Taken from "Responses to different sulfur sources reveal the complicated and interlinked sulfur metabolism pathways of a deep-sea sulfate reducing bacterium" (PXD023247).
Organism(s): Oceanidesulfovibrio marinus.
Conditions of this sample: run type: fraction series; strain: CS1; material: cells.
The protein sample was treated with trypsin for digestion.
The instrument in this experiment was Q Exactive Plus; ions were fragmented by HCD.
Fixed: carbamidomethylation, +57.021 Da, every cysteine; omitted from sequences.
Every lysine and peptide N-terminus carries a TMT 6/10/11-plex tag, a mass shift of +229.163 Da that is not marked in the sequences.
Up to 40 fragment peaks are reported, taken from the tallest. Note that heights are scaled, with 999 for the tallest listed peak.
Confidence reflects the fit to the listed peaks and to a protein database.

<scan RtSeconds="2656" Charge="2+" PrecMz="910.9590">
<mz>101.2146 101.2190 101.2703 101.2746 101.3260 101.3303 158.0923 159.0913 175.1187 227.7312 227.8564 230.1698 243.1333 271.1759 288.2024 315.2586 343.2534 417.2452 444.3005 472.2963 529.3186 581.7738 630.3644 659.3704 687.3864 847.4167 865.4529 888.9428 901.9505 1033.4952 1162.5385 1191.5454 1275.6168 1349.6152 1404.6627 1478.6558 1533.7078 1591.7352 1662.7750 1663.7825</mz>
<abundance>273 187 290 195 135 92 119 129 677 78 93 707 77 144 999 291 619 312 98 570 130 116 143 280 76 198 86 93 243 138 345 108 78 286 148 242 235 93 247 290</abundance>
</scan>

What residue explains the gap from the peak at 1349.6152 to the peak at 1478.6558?
The match is glutamate (E): gap 129.0406, residue mass 129.0426.

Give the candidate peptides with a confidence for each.
LEGTGCWELEELR - firm, 99%

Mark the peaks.
y1 = 175.12, y2 = 288.20, y3 = 417.25, y5 = 659.37, y9 = 1191.55, y11 = 1349.62, y12 = 1478.66, b1 = 343.25, b2 = 472.30, b3 = 529.32, b4 = 630.36, b5 = 687.39, b6 = 847.42, b7 = 1033.50, b8 = 1162.54, b9 = 1275.62, b10 = 1404.66, b11 = 1533.71, y1-NH3 = 158.09, y2-NH3 = 271.18, a1 = 315.26, a2 = 444.30, precursor-H2O²⁺ = 901.95, EL internal = 243.13, imm. W = 159.09, intact tag = 230.17

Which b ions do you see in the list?
b1, b2, b3, b4, b5, b6, b7, b8, b9, b10 and b11.

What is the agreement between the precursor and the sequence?
The calculated m/z comes out at 910.9561, for an error of +3.1 ppm.

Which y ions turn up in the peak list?
y1, y2, y3, y5, y9, y11 and y12.

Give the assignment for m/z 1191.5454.
The signal at m/z 1191.5454 corresponds to y9, namely the last 9 residues (GCWELEELR), charge 1+.